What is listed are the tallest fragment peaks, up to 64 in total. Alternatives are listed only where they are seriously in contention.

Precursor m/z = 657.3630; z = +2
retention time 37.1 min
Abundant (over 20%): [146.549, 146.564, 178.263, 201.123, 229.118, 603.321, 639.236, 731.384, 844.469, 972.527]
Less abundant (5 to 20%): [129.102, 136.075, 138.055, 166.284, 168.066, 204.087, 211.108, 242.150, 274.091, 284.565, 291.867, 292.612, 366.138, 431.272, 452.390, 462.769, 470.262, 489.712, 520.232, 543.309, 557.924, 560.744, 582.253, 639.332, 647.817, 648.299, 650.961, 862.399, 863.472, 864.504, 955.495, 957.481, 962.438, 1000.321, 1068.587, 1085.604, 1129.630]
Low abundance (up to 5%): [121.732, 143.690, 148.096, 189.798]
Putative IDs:
1) EVIQLQGDQRK (0.99)
Modifications: none
Formula: C55H96N18O19
Precursor mass error: +1.2 ppm
Share of listed intensity explained: 38%
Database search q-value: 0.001
Observed mass: 1312.711 Da
Order not shown by the fragments: E1-V2, G7-D8, Q9-K11
Peak annotations:
431.272,y3+
603.321,y5+
731.384,y6+
844.469,y7+
972.527,y8+
1085.604,y9+
543.309,y9++
229.118,b2+
470.262,b4+
129.102,y1-H2O+
955.495,y8-NH3+
1068.587,y9-NH3+
211.108,b2-H2O+
201.123,a2+

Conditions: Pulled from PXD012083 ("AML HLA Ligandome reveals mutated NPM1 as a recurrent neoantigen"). Species: Homo sapiens. Enzyme: none (no digestion step). The fragmentation method was HCD.